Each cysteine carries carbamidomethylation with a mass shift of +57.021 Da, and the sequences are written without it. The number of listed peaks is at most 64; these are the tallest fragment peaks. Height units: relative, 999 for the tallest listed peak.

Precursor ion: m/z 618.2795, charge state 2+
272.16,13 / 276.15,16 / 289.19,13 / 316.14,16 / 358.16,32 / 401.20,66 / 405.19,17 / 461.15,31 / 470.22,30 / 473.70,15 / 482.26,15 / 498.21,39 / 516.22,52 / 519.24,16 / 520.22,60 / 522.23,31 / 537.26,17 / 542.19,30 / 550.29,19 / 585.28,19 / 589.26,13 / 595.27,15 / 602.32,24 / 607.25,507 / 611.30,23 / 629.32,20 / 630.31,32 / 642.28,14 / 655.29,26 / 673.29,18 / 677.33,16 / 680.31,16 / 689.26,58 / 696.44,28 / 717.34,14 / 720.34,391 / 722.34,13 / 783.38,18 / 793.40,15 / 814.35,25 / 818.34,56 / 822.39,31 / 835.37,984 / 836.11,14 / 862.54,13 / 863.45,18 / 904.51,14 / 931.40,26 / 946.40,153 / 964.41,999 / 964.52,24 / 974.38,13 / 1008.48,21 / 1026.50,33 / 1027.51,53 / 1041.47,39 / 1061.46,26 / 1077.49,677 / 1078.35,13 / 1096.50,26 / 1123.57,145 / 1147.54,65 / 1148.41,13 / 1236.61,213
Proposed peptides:
  SALEDLSDEEK (prob. 99%)
Modifications: none | Precursor error: -9.7 ppm | Matched intensity: 75% | Protein's organism: Periconia digitata | Measured neutral mass: 1234.544 Da | Peptide ends: one end was not made by the enzyme
Matched peaks: y8 (964.41), y7 (835.37), y9 (1077.49), y5 (607.25), y6 (720.34), y8-H2O (946.40), b4 (401.20), y4 (520.22), y7-NH3 (818.34), b5 (516.22), b5-H2O (498.21), int LED (358.16), int SDEE (461.15), b6-H2O (611.30), b6 (629.32), y3 (405.19), y2 (276.15), y8-H2O 2+ (473.70), b3 (272.16)

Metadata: In terms of species, the sample is from Periconia digitata. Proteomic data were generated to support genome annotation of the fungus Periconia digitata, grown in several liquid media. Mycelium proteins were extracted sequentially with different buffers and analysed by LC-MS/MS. The sample: strain: Y3 (CNCM I-4278); material: mycelium. Protease used: trypsin. The mass spectrometer was timsTOF Pro.